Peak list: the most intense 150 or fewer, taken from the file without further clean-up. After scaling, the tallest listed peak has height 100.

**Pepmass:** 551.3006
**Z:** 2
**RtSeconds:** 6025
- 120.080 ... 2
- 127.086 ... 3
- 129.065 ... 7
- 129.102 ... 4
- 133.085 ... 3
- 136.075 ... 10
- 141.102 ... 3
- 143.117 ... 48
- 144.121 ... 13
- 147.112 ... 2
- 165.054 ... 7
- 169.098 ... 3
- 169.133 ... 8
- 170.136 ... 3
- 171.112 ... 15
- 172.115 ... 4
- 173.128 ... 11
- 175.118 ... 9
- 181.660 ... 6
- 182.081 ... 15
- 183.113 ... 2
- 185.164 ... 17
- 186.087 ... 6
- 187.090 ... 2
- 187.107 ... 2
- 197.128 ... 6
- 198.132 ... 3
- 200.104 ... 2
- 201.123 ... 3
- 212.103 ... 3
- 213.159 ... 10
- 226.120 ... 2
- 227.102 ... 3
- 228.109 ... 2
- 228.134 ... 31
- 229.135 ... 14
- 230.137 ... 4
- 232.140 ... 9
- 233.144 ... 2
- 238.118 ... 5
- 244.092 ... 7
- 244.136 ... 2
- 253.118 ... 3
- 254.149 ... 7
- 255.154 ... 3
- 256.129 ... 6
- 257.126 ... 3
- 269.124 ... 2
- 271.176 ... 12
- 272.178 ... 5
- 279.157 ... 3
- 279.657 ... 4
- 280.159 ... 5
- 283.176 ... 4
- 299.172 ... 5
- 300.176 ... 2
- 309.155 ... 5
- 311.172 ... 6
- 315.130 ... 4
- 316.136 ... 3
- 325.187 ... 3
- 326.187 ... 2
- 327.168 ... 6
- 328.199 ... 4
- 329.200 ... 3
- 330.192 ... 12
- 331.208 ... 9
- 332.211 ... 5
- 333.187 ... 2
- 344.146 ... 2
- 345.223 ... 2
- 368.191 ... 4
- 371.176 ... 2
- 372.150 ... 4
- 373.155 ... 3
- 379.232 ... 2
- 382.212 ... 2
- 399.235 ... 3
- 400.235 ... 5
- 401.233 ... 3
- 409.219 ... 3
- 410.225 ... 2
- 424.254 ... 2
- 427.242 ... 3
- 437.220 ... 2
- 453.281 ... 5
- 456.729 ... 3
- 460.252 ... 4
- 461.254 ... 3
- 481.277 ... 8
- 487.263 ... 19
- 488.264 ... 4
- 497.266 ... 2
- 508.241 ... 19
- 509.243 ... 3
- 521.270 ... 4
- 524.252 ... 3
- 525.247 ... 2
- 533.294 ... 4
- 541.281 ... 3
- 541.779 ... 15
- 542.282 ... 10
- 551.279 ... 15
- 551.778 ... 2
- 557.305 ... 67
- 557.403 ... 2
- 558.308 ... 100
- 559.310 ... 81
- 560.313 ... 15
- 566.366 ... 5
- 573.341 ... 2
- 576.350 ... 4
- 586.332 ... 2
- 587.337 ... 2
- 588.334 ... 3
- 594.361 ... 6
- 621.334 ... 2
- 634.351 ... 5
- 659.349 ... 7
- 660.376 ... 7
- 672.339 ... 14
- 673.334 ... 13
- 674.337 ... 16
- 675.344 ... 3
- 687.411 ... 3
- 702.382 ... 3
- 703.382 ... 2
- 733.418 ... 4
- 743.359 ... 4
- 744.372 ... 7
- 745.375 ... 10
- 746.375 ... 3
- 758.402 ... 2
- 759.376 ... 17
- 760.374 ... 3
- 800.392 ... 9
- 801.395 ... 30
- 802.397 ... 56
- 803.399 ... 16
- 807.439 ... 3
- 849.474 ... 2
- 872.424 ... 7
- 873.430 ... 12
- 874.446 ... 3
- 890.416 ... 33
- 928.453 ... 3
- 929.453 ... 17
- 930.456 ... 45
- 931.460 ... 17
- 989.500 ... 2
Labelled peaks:
y1+ +Y	182.081
y2+ +A	253.118
y5+ +PAS	508.241
b2+ +GI	171.112
b3+ +G	228.134
b5+ +GP	382.212
b6+ +V	481.277
b7+ +I	594.361
b10+ +PAS	849.474
y7-H2O+	702.382
b7-H2O+	576.350
a2+	143.117
a6+	453.281
a7+	566.366
immonium Y	136.075
a2+ 13C	144.121
b2+ 13C	172.115
y5+ 13C	509.243
y7-H2O+ 13C	703.382
Candidate peptides:
1) GIGGPVIPASAY (0.80)
2) something else (0.20)

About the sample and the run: Origin (species): Mycobacterium tuberculosis H37Rv. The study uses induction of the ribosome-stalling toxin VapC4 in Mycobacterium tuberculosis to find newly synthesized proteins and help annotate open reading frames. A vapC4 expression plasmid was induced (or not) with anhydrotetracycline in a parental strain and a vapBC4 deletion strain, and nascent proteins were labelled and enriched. The protein sample was treated with trypsin for digestion. Measured on Orbitrap Eclipse.